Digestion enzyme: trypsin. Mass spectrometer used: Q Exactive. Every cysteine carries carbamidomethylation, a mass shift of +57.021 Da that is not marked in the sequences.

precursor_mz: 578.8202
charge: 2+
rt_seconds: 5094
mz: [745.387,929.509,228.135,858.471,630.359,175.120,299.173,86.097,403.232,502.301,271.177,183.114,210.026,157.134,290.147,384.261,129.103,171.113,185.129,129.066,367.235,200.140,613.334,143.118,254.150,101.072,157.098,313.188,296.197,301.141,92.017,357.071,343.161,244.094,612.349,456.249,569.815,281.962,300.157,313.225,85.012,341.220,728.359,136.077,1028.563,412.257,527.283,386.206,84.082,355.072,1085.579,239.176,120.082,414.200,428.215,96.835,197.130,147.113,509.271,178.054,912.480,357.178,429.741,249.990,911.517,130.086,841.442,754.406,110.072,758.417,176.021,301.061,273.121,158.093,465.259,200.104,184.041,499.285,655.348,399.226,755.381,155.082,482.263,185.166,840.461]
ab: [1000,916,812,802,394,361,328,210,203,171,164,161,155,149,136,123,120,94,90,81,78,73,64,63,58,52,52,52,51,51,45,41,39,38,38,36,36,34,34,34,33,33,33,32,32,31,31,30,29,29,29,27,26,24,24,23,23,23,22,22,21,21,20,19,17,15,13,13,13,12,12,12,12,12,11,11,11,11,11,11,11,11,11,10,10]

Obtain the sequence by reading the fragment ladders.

Precursor at m/z 578.8202 and 2+, hence neutral mass 1155.626 Da.

y series (read from the C-terminus; start 19.018, water plus a proton):
y1 175.120: +156.102 = R
y2 290.147: +115.027 = D
y3 403.232: +113.085 = L/I
y4 502.301: +99.069 = V
y5 630.359: +128.058 = Q
y6 745.387: +115.028 = D
y7 858.471: +113.084 = L/I
y8 929.509: +71.038 = A
Delta mass, final y ion to intact peptide (MH+): 227.12 = perhaps A + R, or L/I + N, or Q + V (order unknown)

b series, N-terminal end first, starting from the mass of a proton (1.007):
b(n) 129.066: +128.059 = perhaps Q, or A + G (order unknown)
b(n) 228.135: +99.069 = V
b(n) 299.173: +71.038 = A
b(n) 412.257: +113.084 = L/I
b(n) 527.283: +115.026 = D
b(n) 655.348: +128.065 = Q
b(n) 754.406: +99.058 = V
Remainder from the last b ion to MH+ minus water: 384.22 = a gap that this step does not resolve

Partial sequence: [gap 128.059]VALDQVLDR. Each L may be isoleucine.

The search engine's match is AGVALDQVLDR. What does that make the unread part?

128.059 = AG (calculated 128.059)
The whole peptide comes to 1155.625 Da, against 1155.626 measured.

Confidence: 0.99
Marked peaks: 86.097 = L/I immonium; 101.072 = a2; 129.066 = b2; 129.103 = internal-GV-CO; 143.118 = internal-VA-CO; 157.098 = internal-GV; 157.134 = internal-AL-CO; 158.093 = y1-NH3; 171.113 = internal-VA; 175.120 = y1; 185.129 = internal-AL; 200.140 = a3; 228.135 = b3; 244.094 = internal-DQ; 271.177 = a4; 273.121 = y2-NH3; 290.147 = y2; 299.173 = b4; 300.157 = internal-ALD; 341.220 = internal-QVL; 343.161 = internal-DQV; 357.178 = internal-LDQ; 384.261 = a5; 386.206 = y3-NH3; 399.226 = internal-VALD; 403.232 = y3; 412.257 = b5; 428.215 = internal-ALDQ; 429.741 = y7 2+; 456.249 = y8-H2O 2+; 465.259 = y8 2+; 502.301 = y4; 509.271 = b6-H2O; 527.283 = b6; 569.815 = parent-H2O 2+; 612.349 = y5-H2O; 613.334 = y5-NH3; 630.359 = y5; 655.348 = b7; 728.359 = y6-NH3; 745.387 = y6; 754.406 = b8; 840.461 = y7-H2O; 841.442 = y7-NH3; 858.471 = y7; 912.480 = y8-NH3; 929.509 = y8